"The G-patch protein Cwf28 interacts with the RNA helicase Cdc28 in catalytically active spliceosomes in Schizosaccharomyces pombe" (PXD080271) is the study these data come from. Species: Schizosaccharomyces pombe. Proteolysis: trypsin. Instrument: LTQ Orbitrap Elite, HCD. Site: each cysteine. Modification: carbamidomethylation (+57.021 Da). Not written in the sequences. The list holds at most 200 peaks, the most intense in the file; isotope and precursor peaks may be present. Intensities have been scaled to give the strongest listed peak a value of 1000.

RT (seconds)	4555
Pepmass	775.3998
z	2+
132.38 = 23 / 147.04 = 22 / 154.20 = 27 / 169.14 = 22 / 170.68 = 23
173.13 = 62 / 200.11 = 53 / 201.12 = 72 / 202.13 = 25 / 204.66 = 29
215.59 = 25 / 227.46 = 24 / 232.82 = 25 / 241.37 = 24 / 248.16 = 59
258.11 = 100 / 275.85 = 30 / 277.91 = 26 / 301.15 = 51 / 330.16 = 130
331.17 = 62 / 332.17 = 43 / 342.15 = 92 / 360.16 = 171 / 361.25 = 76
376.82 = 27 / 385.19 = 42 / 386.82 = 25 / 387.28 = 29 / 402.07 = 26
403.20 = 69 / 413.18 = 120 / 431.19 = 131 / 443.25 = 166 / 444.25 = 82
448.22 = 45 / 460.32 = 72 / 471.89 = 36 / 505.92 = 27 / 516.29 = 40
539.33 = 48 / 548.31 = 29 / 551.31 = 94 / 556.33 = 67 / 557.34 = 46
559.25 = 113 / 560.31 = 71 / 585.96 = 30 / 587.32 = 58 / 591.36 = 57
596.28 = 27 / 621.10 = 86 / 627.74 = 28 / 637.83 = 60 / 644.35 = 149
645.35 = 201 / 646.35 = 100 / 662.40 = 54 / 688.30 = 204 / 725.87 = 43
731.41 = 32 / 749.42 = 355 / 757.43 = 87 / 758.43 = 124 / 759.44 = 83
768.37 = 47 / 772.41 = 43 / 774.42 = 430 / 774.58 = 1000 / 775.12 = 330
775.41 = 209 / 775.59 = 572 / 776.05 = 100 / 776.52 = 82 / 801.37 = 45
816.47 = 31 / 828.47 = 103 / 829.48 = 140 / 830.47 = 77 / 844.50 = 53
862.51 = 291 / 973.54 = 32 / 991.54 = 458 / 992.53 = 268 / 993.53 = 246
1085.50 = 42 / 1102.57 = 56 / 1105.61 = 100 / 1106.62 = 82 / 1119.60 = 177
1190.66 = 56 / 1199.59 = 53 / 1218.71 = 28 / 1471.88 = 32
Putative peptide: (-17.03)-QFTAQEISAMVLTK
Confidence: secure
Alternative assignments: nothing close
Chemical formula: C69H112N16O22S
Precursor error: -0.5 ppm
Intensity explained: 38%
Neutral mass: 1548.785 Da
Residues the ladder does not order: Q1-T3, T13-K14
Matched peaks:
mz,ion
248.16,y_2
361.25,y_3
460.32,y_4
591.36,y_5
662.40,y_6
749.42,y_7
862.51,y_8
991.54,y_9
1119.60,y_10
560.31,y_10^2
1190.66,y_11
360.16,b_3
431.19,b_4
559.25,b_5
688.30,b_6
801.37,b_7
731.41,y_7-H2O
844.50,y_8-H2O
973.54,y_9-H2O
1102.57,y_10-NH3
551.31,y_10-H2O^2
587.32,y_11-NH3^2
637.83,y_12-NH3^2
342.15,b_3-H2O
413.18,b_4-H2O
332.17,a_3
173.13,int(IS-CO)
201.12,int(IS)
258.11,int(QE)
301.15,int(TAQ)
330.16,int(EIS)
403.20,int(ISAM)
448.22,int(FTAQ)
202.13,int(IS) 13C
331.17,int(EIS) 13C